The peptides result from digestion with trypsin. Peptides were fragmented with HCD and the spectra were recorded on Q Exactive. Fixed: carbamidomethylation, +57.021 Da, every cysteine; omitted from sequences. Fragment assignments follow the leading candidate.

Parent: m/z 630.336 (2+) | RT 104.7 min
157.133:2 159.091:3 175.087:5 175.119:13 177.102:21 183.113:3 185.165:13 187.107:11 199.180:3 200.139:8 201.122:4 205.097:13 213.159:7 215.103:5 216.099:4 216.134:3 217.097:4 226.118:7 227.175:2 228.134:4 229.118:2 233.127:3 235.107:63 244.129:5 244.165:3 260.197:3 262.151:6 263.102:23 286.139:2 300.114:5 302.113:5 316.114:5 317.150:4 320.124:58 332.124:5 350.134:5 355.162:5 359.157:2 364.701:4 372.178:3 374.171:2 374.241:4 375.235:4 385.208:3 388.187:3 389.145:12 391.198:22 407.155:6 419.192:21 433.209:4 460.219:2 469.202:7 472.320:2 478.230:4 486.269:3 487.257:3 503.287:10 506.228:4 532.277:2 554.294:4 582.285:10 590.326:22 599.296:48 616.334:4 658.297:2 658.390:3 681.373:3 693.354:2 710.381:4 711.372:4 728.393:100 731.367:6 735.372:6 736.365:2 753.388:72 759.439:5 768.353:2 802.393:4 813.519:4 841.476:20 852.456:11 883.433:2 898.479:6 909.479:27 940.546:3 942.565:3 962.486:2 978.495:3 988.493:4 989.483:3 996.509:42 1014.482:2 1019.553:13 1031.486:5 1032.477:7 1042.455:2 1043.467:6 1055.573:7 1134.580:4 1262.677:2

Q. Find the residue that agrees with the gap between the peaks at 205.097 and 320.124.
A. Peak-to-peak difference 115.027; matches aspartate (D), residue mass 115.027.

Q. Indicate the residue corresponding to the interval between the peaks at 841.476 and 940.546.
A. Subtraction gives 99.070, which matches the residue mass of valine (V) (99.068).

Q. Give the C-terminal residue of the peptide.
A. K (lysine).

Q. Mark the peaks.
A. {"a2+": 177.102, "b2+": 205.097, "y2+": 260.197, "b3-H2O+": 302.113, "b3+": 320.124, "PQE internal": 355.162, "y6++": 364.701, "y3+": 374.241, "a4+": 391.198, "b4+": 419.192, "PQEN internal": 469.202, "y4+": 503.287, "b5+": 532.277, "PQENL internal": 582.285, "y6-H2O+": 710.381, "y6-NH3+": 711.372, "y6+": 728.393, "y7+": 841.476, "y8+": 940.546, "y9+": 1055.573}

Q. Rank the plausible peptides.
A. GFDVIPQENLK [99%]

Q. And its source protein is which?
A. (R)-citramalate synthase (cimA, O66682), residues 258 to 268.

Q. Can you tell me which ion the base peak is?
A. Peak m/z 728.393 -> y6+: the last 6 residues (PQENLK), charge 1+.

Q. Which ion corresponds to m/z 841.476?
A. m/z 841.476 corresponds to y7+, i.e. the last 7 residues (IPQENLK), charge 1+.